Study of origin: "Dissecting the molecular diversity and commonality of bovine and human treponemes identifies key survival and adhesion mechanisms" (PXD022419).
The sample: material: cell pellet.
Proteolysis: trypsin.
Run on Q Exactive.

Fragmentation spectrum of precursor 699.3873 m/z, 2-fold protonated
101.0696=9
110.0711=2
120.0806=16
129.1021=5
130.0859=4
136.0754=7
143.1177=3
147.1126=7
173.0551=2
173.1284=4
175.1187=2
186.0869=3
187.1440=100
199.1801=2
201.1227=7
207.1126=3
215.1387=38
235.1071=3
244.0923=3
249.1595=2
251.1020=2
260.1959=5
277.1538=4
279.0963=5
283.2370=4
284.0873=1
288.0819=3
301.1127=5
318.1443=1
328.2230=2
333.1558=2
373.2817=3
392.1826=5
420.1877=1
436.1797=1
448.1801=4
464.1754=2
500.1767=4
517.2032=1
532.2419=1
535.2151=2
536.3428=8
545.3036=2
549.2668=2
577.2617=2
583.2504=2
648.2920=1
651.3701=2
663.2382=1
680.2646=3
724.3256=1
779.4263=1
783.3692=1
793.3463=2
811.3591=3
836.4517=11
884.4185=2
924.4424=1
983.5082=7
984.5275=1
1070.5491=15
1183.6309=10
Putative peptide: TIISFGQDYLIK
Certainty: tentative
Also possible: TLISFGQDYLIK, tentative
Fragment matches, assuming the first: a2 187.1440; b2 215.1387; Imm-F 120.0806; y9 1070.5491; y7 836.4517; y10 1183.6309; Imm-Q 101.0696; y4 536.3428; y1 147.1126; Imm-Y 136.0754; y8 983.5082; int. IS 201.1227; int. DYL 392.1826; int. GQD 301.1127; y2 260.1959; y1-H2O 129.1021; int. DY 279.0963; int. YL 277.1538; int. IS-CO 173.1284; y1-NH3 130.0859; int. FGQD 448.1801; int. SF-CO 207.1126; y3 373.2817; int. QD 244.0923; int. SF 235.1071; int. GQ 186.0869; y5 651.3701; int. YL-CO 249.1595; int. DY-CO 251.1020; int. GQDY 464.1754; int. FGQ 333.1558; b3 328.2230; y6 779.4263; int. SFGQ 420.1877